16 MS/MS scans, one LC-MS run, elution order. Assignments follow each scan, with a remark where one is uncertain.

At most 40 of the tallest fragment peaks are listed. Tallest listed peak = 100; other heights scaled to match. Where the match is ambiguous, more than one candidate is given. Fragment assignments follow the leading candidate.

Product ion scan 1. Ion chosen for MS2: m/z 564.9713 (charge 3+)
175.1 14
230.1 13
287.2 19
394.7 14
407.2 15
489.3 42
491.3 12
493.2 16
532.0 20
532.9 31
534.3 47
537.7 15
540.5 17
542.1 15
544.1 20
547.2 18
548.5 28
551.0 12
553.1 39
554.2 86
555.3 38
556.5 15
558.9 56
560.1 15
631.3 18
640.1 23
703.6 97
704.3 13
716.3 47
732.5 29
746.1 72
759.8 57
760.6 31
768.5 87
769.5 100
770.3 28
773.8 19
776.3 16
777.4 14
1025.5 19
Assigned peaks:
175.1 → y1 +R
716.3 → y7
287.2 → b1 +[TMT6plex]-G
554.2 → b4 +PP[Oxidation]G
489.3 → b8^2+
631.3 → b11^2+ +P[Oxidation]GN
703.6 → b13^2+ +SG
759.8 → b14^2+ +I
1025.5 → y10-NH3
558.9 → prec-H2O^3+
555.3 → b4 M+1
Assignment: [TMT6plex]-GPP[Oxidation]GPP[Oxidation]GRP[Oxidation]GNSGIR - unlikely

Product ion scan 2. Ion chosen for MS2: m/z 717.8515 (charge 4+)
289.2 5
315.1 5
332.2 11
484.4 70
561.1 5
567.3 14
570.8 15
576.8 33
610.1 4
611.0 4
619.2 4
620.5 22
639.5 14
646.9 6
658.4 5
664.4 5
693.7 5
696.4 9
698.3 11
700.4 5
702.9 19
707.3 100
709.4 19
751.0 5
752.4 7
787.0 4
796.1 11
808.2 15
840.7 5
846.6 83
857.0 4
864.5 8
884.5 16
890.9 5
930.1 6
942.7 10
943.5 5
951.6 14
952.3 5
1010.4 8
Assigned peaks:
332.2 → y2 +R[Deamidated]R
619.2 → y5 +GDD
1010.4 → y9
951.6 → y20^2+
857.0 → y24^3+
484.4 → b5^2+
646.9 → b10^2+
752.4 → b13^2+ +PGG
796.1 → b14^2+ +S
864.5 → b15^2+ +H
576.8 → b15^3+
930.1 → b16^2+ +M
620.5 → b16^3+
696.4 → b19^3+ +GGN
315.1 → y2-NH3
702.9 → y13-H2O^2+
942.7 → y20-H2O^2+
787.0 → b14-H2O^2+
808.2 → b22^3+ or y16-H2O^2+
Assignment: [TMT6plex]-APK[TMT6plex]PDGPGGGPGGSHMGGNYGDDR[Deamidated]R - possible; alternatively [TMT6plex]-APK[TMT6plex]PDGPGGGPGGSHMGGN[Deamidated]YGDDRR - unlikely; alternatively [TMT6plex]-APK[TMT6plex]PDGPGGGPGGSHMGGNYGDDRR[Deamidated] - unlikely
These differ only in where the modification sits.

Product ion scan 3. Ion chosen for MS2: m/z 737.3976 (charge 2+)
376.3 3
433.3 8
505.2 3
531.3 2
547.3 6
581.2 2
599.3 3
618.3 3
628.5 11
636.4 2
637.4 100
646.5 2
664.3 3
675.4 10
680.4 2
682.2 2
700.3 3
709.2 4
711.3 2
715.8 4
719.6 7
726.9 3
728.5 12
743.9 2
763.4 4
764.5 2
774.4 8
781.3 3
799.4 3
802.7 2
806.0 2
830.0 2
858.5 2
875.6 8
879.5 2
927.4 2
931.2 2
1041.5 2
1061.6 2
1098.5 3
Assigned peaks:
376.3 → y1 +K[TMT6plex]
433.3 → y2 +G
547.3 → y3 +N
675.4 → y4 +Q
774.4 → y5 +V
875.6 → y6 +T
1061.6 → y7 +W
531.3 → y7^2+
637.4 → y9^2+ +PD
599.3 → b5
700.3 → b6 +T
799.4 → b7 +V
927.4 → b8 +Q
1041.5 → b9 +N
1098.5 → b10 +G
858.5 → y6-NH3
628.5 → y9-H2O^2+
581.2 → b5-H2O
781.3 → b7-H2O
728.5 → prec-H2O^2+
Assignment: SLPDWTVQNGK[TMT6plex] - confident
Molecular formula: C63[13C]4H105N16[15N]O20
Calculated monoisotopic mass: 1472.7826 Da
Intensity explained: 78%
Order not shown by the fragments: S1-L2, P3-D4

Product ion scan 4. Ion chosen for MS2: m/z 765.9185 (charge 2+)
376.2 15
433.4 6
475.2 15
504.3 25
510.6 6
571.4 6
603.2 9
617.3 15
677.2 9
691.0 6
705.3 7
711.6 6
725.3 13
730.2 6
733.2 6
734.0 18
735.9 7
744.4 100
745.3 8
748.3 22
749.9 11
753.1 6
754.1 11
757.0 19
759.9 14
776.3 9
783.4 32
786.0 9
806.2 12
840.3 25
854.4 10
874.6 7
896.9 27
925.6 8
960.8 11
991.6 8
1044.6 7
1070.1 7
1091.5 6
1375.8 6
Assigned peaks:
376.2 → y1 +K[TMT6plex]
433.4 → y2 +G
725.3 → y4 +YQ[Deamidated]
840.3 → y5 +D
1044.6 → y7 +GF
806.2 → b6
757.0 → prec-H2O^2+
Assignment: [TMT6plex]-SAVGFDYQ[Deamidated]GK[TMT6plex] - possible

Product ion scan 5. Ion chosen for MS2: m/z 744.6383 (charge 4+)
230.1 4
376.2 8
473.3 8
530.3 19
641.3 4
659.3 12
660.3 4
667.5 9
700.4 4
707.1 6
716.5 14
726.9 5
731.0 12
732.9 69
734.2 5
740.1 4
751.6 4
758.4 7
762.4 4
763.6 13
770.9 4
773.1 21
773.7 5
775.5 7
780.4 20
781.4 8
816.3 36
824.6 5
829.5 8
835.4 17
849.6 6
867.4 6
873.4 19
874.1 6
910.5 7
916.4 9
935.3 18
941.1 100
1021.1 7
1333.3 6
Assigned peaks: no assignments
Assignment: no confident match

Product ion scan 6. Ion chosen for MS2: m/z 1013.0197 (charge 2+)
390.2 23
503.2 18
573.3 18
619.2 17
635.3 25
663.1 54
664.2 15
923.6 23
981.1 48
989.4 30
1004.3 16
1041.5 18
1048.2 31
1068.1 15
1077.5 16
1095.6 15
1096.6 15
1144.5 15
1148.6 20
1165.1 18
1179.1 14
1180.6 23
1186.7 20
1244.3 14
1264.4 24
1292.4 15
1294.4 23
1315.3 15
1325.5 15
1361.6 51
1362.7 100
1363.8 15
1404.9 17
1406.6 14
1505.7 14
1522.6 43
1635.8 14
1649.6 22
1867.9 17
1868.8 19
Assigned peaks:
619.2 → y3 +NEK[TMT6plex]
1362.7 → y10
1522.6 → y11 +C[Carbamidomethyl]
1635.8 → y12 +I
390.2 → b1 +[TMT6plex]-C[Carbamidomethyl]
503.2 → b2 +I
663.1 → b3 +C[Carbamidomethyl]
1077.5 → b7
1406.6 → b10 +SLQ[Deamidated]
1649.6 → b12 +NE
635.3 → a3
664.2 → b3 M+1
1363.8 → y10 M+1
Assignment: [TMT6plex]-C[Carbamidomethyl]IC[Carbamidomethyl]PPGYSLQ[Deamidated]NEK[TMT6plex] - possible; alternatively [TMT6plex]-C[Carbamidomethyl]IC[Carbamidomethyl]PPGYSLQNEK[TMT6plex] selected as M+1 - unlikely
The extra dalton could be deamidation or an isotope peak.

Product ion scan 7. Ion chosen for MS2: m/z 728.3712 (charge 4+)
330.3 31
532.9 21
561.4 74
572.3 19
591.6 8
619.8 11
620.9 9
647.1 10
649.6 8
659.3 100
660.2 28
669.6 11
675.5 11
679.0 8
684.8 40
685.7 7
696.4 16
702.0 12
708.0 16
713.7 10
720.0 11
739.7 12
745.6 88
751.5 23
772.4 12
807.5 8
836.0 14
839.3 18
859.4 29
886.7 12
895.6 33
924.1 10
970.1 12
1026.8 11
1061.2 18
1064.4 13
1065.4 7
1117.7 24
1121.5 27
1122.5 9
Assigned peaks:
659.3 → y6
330.3 → y6^2+
772.4 → y7 +I
859.4 → y8 +S
649.6 → y13^2+
895.6 → y18^2+
924.1 → y19^2+ +G
572.3 → b4
839.3 → b7 +PP[Oxidation]G
1064.4 → b9 +PQ
561.4 → b10^2+ +G
807.5 → b15^2+
836.0 → b16^2+ +G
970.1 → b19^2+ +PNG
1026.8 → b20^2+ +L
1117.7 → b22-H2O^2+
1121.5 → b10 or y23^2+
660.2 → y6 M+1
1065.4 → b9 M+1
Assignment: [TMT6plex]-GDIGPP[Oxidation]GPQGPP[Oxidation]GPQGPNGLSIP[Oxidation]GEQGR - unlikely

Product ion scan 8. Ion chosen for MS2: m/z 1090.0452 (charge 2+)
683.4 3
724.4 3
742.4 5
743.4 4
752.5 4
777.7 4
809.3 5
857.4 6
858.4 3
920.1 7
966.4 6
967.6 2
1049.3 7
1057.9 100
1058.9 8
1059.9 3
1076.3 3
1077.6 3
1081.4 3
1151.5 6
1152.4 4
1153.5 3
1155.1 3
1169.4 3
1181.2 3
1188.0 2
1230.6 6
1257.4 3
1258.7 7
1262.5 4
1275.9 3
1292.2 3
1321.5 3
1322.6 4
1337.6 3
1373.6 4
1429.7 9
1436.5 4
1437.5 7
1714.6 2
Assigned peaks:
742.4 → y7
857.4 → y8 +D
1321.5 → b10
1436.5 → b11 +D
724.4 → y7-H2O
858.4 → y8 M+1
Assignment: [TMT6plex]-VVSGM[Oxidation]VNC[Carbamidomethyl]NDDQGVLLGR selected as M+1 - unlikely

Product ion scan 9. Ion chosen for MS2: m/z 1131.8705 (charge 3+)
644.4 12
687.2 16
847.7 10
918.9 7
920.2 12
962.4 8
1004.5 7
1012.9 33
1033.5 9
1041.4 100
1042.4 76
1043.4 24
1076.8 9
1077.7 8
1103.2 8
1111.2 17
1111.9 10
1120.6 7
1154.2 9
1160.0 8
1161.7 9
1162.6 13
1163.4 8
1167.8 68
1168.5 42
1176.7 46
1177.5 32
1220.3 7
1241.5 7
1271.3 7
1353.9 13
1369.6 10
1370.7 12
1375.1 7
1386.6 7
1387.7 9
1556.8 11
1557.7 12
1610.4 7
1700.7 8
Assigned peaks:
687.2 → y5
1041.4 → y8 +PPC[Carbamidomethyl]
1154.2 → y9 +I
1241.5 → y10 +S
1369.6 → y11 +Q
1700.7 → y14 +SQ[Deamidated]D
920.2 → b6
644.4 → b10^2+
1386.6 → b11 +V
1556.8 → b13 +AV
847.7 → b14^2+ +H
1012.9 → b17^2+ +SQ[Deamidated]D
1076.8 → b18^2+ +Q
1120.6 → b19^2+ +S
1176.7 → b20^2+ +I
1353.9 → b23^2+ +PPC[Carbamidomethyl]
1610.4 → b27^2+
1111.9 → b19-NH3^2+ or b19-H2O^2+
1168.5 → b20-NH3^2+ or b20-H2O^2+
1042.4 → y8 M+1
1557.7 → b13 M+1
Assignment: [TMT6plex]-C[Carbamidomethyl]AVC[Carbamidomethyl]EAPAQAVAVHSQ[Deamidated]DQSIPPC[Carbamidomethyl]PQTWR - possible; alternatively [TMT6plex]-C[Carbamidomethyl]AVC[Carbamidomethyl]EAPAQAVAVHSQDQ[Deamidated]SIPPC[Carbamidomethyl]PQTWR - unlikely; alternatively [TMT6plex]-C[Carbamidomethyl]AVC[Carbamidomethyl]EAPAQ[Deamidated]AVAVHSQDQSIPPC[Carbamidomethyl]PQTWR - unlikely
These differ only in where the modification sits.

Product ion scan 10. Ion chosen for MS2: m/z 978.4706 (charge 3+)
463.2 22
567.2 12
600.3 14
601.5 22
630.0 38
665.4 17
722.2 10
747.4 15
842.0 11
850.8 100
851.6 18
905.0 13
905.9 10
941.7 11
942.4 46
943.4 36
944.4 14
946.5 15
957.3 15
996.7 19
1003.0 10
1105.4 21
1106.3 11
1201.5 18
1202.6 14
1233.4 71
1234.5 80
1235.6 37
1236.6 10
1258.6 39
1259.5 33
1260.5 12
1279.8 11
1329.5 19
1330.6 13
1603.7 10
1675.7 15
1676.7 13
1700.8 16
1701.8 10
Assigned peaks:
463.2 → y2 +SK[TMT6plex]
600.3 → y3 +H
747.4 → y4 +F
1201.5 → y8
601.5 → y8^2+
1258.6 → y9 +G
630.0 → y9^2+
1329.5 → y10 +A
665.4 → y10^2+
722.2 → y11^2+ +L
850.8 → y13^2+ +PC[Carbamidomethyl]
567.2 → b3 +[TMT6plex]-SYS
942.4 → b6 +PYD
1105.4 → b7 +Y
1233.4 → b8 +Q
1603.7 → b11 +PC[Carbamidomethyl]L
1106.3 → b7 M+1
1202.6 → y8 M+1
1259.5 → y9 M+1
Assignment: [TMT6plex]-SYSPYDYQPC[Carbamidomethyl]LAGPNQDFHSK[TMT6plex] selected as M+1 - likely; alternatively [TMT6plex]-SYSPYDYQ[Deamidated]PC[Carbamidomethyl]LAGPNQDFHSK[TMT6plex] - unlikely

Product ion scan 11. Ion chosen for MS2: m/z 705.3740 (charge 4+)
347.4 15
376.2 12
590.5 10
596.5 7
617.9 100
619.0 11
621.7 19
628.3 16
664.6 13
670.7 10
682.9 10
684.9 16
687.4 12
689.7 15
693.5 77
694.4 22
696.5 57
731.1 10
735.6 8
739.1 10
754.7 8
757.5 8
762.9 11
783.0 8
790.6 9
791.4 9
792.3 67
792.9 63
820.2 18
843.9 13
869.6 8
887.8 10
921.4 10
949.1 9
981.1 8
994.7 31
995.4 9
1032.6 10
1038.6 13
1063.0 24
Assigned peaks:
376.2 → y1 +K[TMT6plex]
596.5 → y3 +GY
693.5 → y4 +P
347.4 → y4^2+
617.9 → y8^2+
792.3 → b12^2+
921.4 → b14^2+ +PC[Carbamidomethyl]
994.7 → b15^2+ +F
1063.0 → b16^2+ +H
694.4 → y4 M+1
Assignment: [TMT6plex]-DIQVASNEILRDPC[Carbamidomethyl]FHPGYK[TMT6plex] selected as M+1 - unlikely

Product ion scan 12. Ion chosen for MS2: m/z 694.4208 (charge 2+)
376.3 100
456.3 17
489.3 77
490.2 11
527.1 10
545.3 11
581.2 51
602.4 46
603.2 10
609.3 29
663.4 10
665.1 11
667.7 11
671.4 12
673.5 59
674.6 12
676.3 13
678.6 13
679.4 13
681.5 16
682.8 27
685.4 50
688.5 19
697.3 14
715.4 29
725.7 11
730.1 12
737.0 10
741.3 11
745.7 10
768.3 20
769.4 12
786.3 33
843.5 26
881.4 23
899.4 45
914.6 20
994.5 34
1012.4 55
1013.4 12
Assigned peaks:
376.3 → y1 +K[TMT6plex]
489.3 → y2 +I
602.4 → y3 +L
673.5 → y4 +A
843.5 → y6 +GL
914.6 → y7 +A
545.3 → b6
715.4 → b8 +GL
786.3 → b9 +A
899.4 → b10 +L
1012.4 → b11 +I
527.1 → b6-H2O
697.3 → b8-H2O
768.3 → b9-H2O
881.4 → b10-H2O
994.5 → b11-H2O
685.4 → prec-H2O^2+
490.2 → y2 M+1
603.2 → y3 M+1
674.6 → y4 M+1
1013.4 → b11 M+1
Assignment: GTDTVAGLALIK[TMT6plex] - confident
Molecular formula: C59[13C]4H111N14[15N]O19
Calculated monoisotopic mass: 1386.8285 Da
Intensity explained: 69%
Order not shown by the fragments: G1-V5, G7-L8

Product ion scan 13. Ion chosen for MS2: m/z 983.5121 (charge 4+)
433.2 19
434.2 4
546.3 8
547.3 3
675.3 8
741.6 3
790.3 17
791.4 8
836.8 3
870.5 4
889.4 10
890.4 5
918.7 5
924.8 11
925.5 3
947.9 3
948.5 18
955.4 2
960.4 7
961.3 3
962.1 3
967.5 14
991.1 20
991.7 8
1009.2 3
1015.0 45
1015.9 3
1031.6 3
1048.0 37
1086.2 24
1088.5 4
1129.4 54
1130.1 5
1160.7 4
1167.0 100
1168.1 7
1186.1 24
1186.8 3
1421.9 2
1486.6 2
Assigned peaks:
433.2 → y2 +GK[TMT6plex]
546.3 → y3 +L
675.3 → y4 +E
790.3 → y5 +D
889.4 → y6 +V
960.4 → y7 +A
1031.6 → y8 +A
1088.5 → y9 +G
924.8 → b22^3+
1421.9 → b23^2+ +A
948.5 → b23^3+
967.5 → b24^3+ +G
991.1 → b25^3+ +A
1015.0 → b26^3+ +A
1129.4 → b29^3+ +VDE
1167.0 → b30^3+ +L
434.2 → y2 M+1
547.3 → y3 M+1
791.4 → y5 M+1
890.4 → y6 M+1
961.3 → y7 M+1
Assignment: [TMT6plex]-WSGPLSLQEVDEQPQHPLHVTYAGAAVDELGK[TMT6plex] selected as M+1 - unlikely; alternatively [TMT6plex]-WSGPLSLQEVDEQPQ[Deamidated]HPLHVTYAGAAVDELGK[TMT6plex] - unlikely; alternatively [TMT6plex]-WSGPLSLQ[Deamidated]EVDEQPQHPLHVTYAGAAVDELGK[TMT6plex] - unlikely; alternatively [TMT6plex]-WSGPLSLQEVDEQ[Deamidated]PQHPLHVTYAGAAVDELGK[TMT6plex] - unlikely

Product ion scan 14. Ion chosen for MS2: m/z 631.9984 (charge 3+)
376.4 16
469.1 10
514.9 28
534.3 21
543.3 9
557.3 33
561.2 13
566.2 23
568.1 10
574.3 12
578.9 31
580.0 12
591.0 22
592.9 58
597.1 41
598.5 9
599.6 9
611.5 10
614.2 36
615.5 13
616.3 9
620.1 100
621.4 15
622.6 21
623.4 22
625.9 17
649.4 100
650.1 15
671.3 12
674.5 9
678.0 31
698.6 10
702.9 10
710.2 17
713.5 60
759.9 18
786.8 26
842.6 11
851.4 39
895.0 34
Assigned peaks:
469.1 → y4
597.1 → y6 +GA
710.2 → y7 +L
671.3 → b4
543.3 → b8^2+
592.9 → b9^2+ +V
649.4 → b10^2+ +L
678.0 → b11^2+ +G
713.5 → b12^2+ +A
851.4 → b14^2+ +FE
895.0 → b15^2+ +S
842.6 → b14-H2O^2+
Assignment: [TMT6plex]-AQELQQTGVLGAFESS - probable
Molecular formula: C79[13C]4H133N20[15N]O29
Calculated monoisotopic mass: 1892.9683 Da
Intensity explained: 43%
Specificity: one end was not made by the enzyme
Order not shown by the fragments: A1-L4, Q5-G8, F13-E14

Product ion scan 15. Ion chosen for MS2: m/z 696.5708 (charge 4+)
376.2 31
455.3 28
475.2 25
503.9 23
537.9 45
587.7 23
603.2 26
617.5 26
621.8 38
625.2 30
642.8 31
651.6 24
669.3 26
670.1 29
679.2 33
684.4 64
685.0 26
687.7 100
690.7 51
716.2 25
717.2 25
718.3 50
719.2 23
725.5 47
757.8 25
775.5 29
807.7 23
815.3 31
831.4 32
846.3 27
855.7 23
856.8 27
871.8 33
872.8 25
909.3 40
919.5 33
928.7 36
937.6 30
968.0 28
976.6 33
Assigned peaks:
909.3 → y7
455.3 → y7^2+
725.5 → y12^2+
919.5 → y15^2+ +EC[Carbamidomethyl]V
976.6 → y16^2+ +N
603.2 → b3 +[TMT6plex]-NC[Carbamidomethyl]V
718.3 → b4 +D
831.4 → b5 +I
937.6 → b14^2+
815.3 → b12-H2O^2+
871.8 → b13-H2O^2+
928.7 → b14-H2O^2+
719.2 → b4 M+1
Assignment: [TMT6plex]-NC[Carbamidomethyl]VDINEC[Carbamidomethyl]VLNSLLC[Carbamidomethyl]DNGQC[Carbamidomethyl]R selected as M+1 - probable
Molecular formula: C107[13C]4H185N34[15N]O40S4
Calculated monoisotopic mass: 2781.2505 Da
Intensity explained: 33%
Order not shown by the fragments: N1-V3, E7-V9, L10-L14, C15-R21

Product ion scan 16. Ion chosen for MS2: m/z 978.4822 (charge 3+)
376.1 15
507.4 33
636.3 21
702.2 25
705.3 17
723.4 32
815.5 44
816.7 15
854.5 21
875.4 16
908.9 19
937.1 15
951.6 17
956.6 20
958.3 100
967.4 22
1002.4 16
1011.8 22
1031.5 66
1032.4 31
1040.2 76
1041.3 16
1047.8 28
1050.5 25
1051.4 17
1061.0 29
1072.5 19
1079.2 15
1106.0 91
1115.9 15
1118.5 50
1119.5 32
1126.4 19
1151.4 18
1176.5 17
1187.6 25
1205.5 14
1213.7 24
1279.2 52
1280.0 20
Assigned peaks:
376.1 → y1 +K[TMT6plex]
507.4 → y2 +M
636.3 → y3 +E
723.4 → y4 +S
854.5 → y5 +M
1072.5 → y7 +AF
951.6 → y15^2+
1115.9 → y18^2+ +LSE
702.2 → b5
815.5 → b6 +L
1031.5 → b8 +SE
1118.5 → b9 +S
1040.2 → b18^2+
1106.0 → b19^2+ +M
1213.7 → b21^2+ +SE
1279.2 → b22^2+ +M
705.3 → y4-H2O
1050.5 → y17-H2O^2+
1187.6 → y8 or a10
816.7 → b6 M+1
1032.4 → b8 M+1
1119.5 → b9 M+1
Assignment: [TMT6plex]-ASSQVLSESPSQDSLDAFMSEMK[TMT6plex] selected as M+1 - probable
Molecular formula: C118[13C]8H204N28[15N]2O45S2
Calculated monoisotopic mass: 2931.4247 Da
Intensity explained: 64%
Order not shown by the fragments: A1-V5, S7-E8, P10-D16, A17-F18

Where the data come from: Species sampled: Homo sapiens. Protease used: trypsin. Spectra were acquired by CID fragmentation; the instrument was Orbitrap Fusion. Fragments were measured at unit resolution, so match them within 0.5 m/z.